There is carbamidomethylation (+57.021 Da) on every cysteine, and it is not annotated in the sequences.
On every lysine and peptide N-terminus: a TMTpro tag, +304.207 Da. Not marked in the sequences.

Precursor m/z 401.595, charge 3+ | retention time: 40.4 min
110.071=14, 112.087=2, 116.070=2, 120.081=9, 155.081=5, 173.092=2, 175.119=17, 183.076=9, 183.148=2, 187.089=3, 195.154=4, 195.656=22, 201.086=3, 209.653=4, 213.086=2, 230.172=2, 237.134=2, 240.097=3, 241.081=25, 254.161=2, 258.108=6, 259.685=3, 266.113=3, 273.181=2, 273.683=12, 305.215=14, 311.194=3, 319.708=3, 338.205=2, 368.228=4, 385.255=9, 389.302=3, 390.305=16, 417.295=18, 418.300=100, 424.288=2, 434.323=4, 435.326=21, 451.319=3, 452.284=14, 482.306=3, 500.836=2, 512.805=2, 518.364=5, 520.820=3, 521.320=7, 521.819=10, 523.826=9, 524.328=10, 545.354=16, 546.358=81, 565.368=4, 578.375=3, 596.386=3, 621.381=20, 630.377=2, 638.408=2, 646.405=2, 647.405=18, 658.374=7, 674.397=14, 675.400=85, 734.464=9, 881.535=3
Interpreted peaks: 175.119 -> y1 +R; 385.255 -> y3 +PI; 638.408 -> y5 +PR; 319.708 -> y5^2; 452.284 -> b1 +F; 565.368 -> b2 +L; 368.228 -> y3-17; 524.328 -> y4-17; 621.381 -> y5-17; 311.194 -> y5-17^2; 734.464 -> y6-17; 424.288 -> a1; 112.087 -> immonium R-17; 120.081 -> immonium F; 305.215 -> whole tag
Proposed peptide: FLPRPIR
ID confidence: good
Modifications: only the fixed ones; Formula: C51[13C]7H96N14[15N]2O11; Bonds covered: 4 of 6; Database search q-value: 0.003; Measured neutral mass: 1201.763 Da; Stretches of unproven order: P3-R4, P5-I6

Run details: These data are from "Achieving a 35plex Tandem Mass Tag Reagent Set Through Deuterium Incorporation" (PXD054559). Derived from Homo sapiens. The study extends TMTpro isobaric tagging to a 35-plex set by adding deuterium-containing reporter variants, normalising non-deuterated and deuterated channels as separate sub-plexes joined by a bridge channel. The approach was applied to compare protein expression between human cell lines and to a cysteine chemoproteomics experiment for compounds binding Pin1 cysteine-113. Experimental condition: material: cells. Digestion protease: trypsin. Fragmentation was carried out by HCD.